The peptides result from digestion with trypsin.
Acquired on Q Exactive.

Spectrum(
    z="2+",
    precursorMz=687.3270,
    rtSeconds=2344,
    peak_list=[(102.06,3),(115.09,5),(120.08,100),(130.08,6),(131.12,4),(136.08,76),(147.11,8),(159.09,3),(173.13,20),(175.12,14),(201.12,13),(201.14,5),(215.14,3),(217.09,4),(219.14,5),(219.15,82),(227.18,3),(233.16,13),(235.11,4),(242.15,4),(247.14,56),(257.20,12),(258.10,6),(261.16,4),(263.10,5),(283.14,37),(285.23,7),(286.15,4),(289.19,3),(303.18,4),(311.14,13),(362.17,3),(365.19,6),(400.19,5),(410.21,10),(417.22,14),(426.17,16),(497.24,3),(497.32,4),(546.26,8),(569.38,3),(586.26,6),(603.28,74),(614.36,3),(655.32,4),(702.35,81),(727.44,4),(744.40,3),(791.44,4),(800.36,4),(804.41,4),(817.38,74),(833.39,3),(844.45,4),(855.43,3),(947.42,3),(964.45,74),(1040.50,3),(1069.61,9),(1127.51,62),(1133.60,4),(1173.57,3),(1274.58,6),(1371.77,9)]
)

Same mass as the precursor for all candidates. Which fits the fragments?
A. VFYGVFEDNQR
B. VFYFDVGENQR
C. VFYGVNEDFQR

Result: B, VFYFDVGENQR.

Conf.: 0.99
Peaks accounted for:
175.12: y1
303.18: y2
417.22: y3
546.26: y4
603.28: y5
702.35: y6
817.38: y7
964.45: y8
1127.51: y9
1274.58: y10
247.14: b2
410.21: b3
286.15: y2-17
400.19: y3-17
586.26: y5-17
800.36: y7-17
947.42: y8-17
219.15: a2
235.11: int(FD-28)
263.10: int(FD)
283.14: int(FY-28)
311.14: int(FY)
362.17: int(FDV)
426.17: int(YFD)
102.06: immonium E
120.08: immonium F
136.08: immonium Y